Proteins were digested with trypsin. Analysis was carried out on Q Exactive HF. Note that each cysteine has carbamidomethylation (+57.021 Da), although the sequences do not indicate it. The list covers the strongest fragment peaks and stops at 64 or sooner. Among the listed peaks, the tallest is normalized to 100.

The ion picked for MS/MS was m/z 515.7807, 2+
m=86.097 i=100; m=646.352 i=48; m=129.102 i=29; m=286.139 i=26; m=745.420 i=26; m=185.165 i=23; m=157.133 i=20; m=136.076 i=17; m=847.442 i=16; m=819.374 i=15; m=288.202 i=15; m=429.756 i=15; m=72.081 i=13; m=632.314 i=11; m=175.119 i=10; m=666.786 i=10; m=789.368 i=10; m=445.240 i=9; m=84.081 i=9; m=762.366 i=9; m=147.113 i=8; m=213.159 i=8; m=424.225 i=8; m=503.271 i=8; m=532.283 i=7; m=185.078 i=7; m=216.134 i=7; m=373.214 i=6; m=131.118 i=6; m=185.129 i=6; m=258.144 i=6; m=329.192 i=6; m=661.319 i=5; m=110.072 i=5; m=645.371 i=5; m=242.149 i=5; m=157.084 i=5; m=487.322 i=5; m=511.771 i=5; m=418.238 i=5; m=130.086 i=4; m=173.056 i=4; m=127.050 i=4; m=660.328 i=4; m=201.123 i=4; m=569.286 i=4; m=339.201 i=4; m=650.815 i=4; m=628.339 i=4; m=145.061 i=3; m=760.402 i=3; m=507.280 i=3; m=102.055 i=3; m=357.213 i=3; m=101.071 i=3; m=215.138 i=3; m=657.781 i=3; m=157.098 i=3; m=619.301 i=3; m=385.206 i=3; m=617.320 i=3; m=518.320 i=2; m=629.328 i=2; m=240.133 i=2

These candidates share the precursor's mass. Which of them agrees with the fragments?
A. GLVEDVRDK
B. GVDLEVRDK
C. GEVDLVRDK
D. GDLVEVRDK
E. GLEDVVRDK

Answer: D
Matched b and y ions: 3 for A, 5 for B, 6 for C, 9 for D and 3 for E.

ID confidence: 0.99
Annotation:
72.081,imm V
84.081,imm K-NH3
86.097,imm L/I
102.055,imm E
129.102,y(1)-H2O
130.086,y(1)-NH3
145.061,a(2)
147.113,y(1)
173.056,b(2)
185.165,LV-CO internal
213.159,LV internal
258.144,a(3)
286.139,b(3)
357.213,a(4)
373.214,y(6)²⁺
385.206,b(4)
418.238,y(3)
429.756,y(7)²⁺
628.339,y(5)-H2O
629.328,y(5)-NH3
646.352,y(5)
745.420,y(6)